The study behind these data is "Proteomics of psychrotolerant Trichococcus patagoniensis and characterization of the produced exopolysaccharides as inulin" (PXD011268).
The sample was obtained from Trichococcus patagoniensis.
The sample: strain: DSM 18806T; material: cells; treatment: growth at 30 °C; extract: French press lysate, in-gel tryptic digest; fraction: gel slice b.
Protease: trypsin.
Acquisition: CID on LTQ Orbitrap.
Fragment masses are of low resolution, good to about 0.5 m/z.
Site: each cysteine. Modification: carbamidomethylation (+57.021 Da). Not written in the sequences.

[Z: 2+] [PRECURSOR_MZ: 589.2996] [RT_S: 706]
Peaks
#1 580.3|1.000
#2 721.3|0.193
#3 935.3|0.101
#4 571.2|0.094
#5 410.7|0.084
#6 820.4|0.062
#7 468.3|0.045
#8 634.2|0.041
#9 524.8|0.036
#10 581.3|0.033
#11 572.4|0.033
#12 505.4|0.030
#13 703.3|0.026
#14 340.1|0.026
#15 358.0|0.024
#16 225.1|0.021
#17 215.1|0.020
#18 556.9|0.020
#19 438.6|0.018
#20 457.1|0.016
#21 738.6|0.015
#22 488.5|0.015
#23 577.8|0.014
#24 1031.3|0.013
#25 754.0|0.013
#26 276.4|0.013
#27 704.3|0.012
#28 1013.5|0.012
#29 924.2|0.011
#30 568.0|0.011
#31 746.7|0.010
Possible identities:
  ELDVSETKEK - confident
Mods: none
Elemental formula: C49H84N12O21
Calculated monoisotopic mass: 1176.5874 Da
Precursor error: -2.3 ppm
Intensity explained: 84%
Bonds covered: 6 of 9
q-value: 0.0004
Protein's organism: Trichococcus patagoniensis
Order not fixed by the main ion series: T7-K10
Fragment ions:
m/z 215.1: a(2)
m/z 225.1: b(2)-H2O
m/z 340.1: b(3)-H2O
m/z 358.0: b(3)
m/z 410.7: y(7)++
m/z 457.1: b(4)
m/z 468.3: y(8)++
m/z 505.4: y(4)
m/z 524.8: y(9)++
m/z 580.3: precursor-H2O++
m/z 634.2: y(5)
m/z 703.3: y(6)-H2O
m/z 721.3: y(6)
m/z 820.4: y(7)
m/z 935.3: y(8)